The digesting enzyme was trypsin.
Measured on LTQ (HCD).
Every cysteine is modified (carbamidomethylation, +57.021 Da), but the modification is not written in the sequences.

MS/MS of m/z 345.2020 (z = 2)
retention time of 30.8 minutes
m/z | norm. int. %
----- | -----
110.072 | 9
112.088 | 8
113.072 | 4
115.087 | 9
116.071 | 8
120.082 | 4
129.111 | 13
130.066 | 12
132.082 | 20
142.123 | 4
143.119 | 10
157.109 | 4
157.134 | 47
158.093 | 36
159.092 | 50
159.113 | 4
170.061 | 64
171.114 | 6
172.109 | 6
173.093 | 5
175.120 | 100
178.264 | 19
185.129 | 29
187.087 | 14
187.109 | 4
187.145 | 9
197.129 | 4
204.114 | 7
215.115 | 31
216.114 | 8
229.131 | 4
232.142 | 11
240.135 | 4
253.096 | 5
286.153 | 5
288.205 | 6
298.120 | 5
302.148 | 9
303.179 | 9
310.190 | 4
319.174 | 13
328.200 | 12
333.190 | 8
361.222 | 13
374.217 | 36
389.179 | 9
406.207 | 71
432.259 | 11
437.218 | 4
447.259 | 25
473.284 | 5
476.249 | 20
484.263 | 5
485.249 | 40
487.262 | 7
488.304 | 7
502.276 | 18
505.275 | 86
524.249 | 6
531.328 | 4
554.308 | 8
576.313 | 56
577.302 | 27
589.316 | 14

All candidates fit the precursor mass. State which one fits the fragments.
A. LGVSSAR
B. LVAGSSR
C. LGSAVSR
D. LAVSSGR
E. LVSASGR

D, peptide LAVSSGR. The number of matched b and y ions is 4 for A, 3 for B, 5 for C, 7 for D and 4 for E.

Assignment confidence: confident
Interpreted peaks: 112.088 [imm R-NH3]; 143.119 [internal AV-CO]; 157.109 [y1-H2O]; 157.134 [a2]; 158.093 [y1-NH3]; 159.113 [internal VS-CO]; 171.114 [internal AV]; 175.120 [y1]; 185.129 [b2]; 187.109 [internal VS]; 215.115 [y2-NH3]; 232.142 [y2]; 302.148 [y3-NH3]; 319.174 [y3]; 389.179 [y4-NH3]; 406.207 [y4]; 487.262 [y5-H2O]; 505.275 [y5]; 576.313 [y6]